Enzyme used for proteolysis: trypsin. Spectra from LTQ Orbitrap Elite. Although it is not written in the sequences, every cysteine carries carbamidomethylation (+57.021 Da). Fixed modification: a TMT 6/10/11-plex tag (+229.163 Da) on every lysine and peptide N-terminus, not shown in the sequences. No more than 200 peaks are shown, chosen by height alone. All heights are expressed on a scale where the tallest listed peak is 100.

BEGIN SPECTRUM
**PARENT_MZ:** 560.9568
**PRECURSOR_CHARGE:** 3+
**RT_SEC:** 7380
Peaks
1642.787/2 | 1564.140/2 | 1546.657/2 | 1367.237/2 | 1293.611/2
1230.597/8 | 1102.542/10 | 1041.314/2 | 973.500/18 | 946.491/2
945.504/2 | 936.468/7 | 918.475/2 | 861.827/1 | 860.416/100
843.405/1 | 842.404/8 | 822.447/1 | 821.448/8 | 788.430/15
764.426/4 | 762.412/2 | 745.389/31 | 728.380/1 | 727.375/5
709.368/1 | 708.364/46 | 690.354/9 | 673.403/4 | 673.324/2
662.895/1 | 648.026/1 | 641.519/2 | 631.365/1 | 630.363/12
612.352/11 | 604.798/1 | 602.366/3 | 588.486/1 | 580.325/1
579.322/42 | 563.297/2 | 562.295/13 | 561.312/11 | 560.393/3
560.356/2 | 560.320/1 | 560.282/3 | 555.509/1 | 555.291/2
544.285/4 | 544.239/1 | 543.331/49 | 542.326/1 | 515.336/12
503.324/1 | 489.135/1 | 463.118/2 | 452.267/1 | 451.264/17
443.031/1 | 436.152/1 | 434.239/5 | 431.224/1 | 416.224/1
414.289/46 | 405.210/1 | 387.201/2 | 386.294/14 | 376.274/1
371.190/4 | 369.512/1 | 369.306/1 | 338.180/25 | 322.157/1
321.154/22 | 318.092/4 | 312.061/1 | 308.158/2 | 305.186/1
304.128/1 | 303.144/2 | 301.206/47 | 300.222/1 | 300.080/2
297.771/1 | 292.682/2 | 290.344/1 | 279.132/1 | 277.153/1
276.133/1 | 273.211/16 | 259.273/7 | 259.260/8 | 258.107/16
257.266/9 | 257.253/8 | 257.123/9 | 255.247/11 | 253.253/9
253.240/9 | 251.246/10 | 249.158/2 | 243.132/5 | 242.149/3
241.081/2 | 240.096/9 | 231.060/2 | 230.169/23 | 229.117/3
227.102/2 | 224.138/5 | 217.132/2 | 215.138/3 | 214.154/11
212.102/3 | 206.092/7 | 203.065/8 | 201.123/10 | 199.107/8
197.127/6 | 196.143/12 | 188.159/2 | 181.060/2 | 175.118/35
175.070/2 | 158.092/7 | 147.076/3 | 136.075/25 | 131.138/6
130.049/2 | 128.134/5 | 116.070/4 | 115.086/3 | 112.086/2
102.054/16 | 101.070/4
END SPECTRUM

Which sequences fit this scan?
ALESDDLEQIYR
Confidence: 0.99

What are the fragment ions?
175.12 -> y1, 338.18 -> y2, 451.26 -> y3, 579.32 -> y4, 708.36 -> y5, 821.45 -> y6, 936.47 -> y7, 301.21 -> b1, 414.29 -> b2, 543.33 -> b3, 630.36 -> b4, 745.39 -> b5, 860.42 -> b6, 973.50 -> b7, 1102.54 -> b8, 1230.60 -> b9, 158.09 -> y1-NH3, 321.15 -> y2-NH3, 434.24 -> y3-NH3, 561.31 -> y4-H2O, 690.35 -> y5-H2O, 612.35 -> b4-H2O, 727.38 -> b5-H2O, 842.40 -> b6-H2O, 273.21 -> a1, 386.29 -> a2, 515.34 -> a3, 602.37 -> a4, 945.50 -> a7, 175.07 -> SD-CO internal, 201.12 -> DL-CO internal, 203.07 -> SD internal, 214.15 -> QI-CO internal, 215.14 -> LE-CO internal, 229.12 -> DL internal, 231.06 -> DD internal, 240.10 -> EQ-H2O internal, 242.15 -> QI internal, 243.13 -> LE internal, 249.16 -> IY-CO internal, 258.11 -> EQ internal, 277.15 -> IY internal, 300.08 -> SDD-H2O internal, 318.09 -> SDD internal, 371.19 -> LEQ internal, 405.21 -> QIY internal, 101.07 -> imm(Q), 102.05 -> imm(E), 112.09 -> imm(R-NH3), 136.08 -> imm(Y), 230.17 -> intact tag, 128.13 -> reporter ion, 131.14 -> reporter ion, 322.16 -> y2-NH3 M+1, 452.27 -> y3 M+1, 580.33 -> y4 M+1, 631.37 -> b4 M+1, 709.37 -> y5 M+1, 728.38 -> b5-H2O M+1, 822.45 -> y6 M+1, 843.41 -> b6-H2O M+1

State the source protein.
Vitellogenin domain-containing protein (MGAL_10B076141, A0A8B6HLJ4), residues 348 to 359.